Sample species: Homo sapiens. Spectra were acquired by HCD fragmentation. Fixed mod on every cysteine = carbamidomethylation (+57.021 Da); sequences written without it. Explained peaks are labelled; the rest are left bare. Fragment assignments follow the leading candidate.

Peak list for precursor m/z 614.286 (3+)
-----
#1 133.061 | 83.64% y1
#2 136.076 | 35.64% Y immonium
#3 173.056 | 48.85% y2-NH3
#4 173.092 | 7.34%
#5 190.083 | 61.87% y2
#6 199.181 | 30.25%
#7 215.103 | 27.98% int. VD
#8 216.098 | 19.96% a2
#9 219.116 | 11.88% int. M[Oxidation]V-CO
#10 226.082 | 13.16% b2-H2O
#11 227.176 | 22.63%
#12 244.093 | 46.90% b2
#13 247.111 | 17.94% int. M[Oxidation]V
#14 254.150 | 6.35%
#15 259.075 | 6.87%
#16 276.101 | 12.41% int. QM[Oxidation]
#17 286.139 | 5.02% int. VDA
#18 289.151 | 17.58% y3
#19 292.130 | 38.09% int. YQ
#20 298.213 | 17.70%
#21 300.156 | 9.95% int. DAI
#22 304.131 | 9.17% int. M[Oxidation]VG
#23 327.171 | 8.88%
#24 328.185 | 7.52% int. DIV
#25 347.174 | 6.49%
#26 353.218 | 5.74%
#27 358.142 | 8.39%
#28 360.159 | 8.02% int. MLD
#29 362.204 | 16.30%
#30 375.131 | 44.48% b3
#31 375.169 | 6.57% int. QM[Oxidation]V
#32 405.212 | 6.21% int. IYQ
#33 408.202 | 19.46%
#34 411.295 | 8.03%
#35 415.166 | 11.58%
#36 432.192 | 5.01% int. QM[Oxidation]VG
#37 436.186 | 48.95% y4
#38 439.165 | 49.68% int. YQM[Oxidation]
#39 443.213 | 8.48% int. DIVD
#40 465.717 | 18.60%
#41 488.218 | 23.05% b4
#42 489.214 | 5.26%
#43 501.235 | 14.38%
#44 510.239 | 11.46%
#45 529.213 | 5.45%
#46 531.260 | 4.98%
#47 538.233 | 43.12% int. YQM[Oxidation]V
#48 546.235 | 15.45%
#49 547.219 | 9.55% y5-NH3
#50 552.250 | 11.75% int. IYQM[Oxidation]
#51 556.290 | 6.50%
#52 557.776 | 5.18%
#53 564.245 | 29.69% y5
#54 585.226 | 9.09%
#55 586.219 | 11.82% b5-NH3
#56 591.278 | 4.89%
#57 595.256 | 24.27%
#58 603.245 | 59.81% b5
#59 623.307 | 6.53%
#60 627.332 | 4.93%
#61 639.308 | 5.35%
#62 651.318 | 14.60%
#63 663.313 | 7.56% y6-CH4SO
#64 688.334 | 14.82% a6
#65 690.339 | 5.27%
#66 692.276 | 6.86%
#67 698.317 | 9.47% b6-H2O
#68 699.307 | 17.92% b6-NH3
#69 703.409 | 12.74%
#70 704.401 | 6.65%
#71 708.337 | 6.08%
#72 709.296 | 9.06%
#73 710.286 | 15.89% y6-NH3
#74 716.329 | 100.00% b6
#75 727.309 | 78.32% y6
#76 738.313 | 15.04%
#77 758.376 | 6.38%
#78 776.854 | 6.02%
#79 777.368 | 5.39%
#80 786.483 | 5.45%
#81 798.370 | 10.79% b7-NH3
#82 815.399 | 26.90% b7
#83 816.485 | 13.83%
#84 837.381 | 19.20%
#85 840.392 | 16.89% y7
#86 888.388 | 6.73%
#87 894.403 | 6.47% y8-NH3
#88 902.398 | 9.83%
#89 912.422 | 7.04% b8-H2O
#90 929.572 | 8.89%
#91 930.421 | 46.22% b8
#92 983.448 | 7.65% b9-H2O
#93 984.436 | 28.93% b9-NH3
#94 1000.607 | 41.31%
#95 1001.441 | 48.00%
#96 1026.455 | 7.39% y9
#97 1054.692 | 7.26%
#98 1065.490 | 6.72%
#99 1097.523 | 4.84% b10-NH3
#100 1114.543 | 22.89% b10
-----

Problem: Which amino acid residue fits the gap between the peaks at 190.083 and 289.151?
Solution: Observed difference: 99.068. Matching residue: valine (V). Residue mass: 99.068.

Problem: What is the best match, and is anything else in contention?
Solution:
#1 NEMLDIVDAIYQM[Oxidation]VGN - confident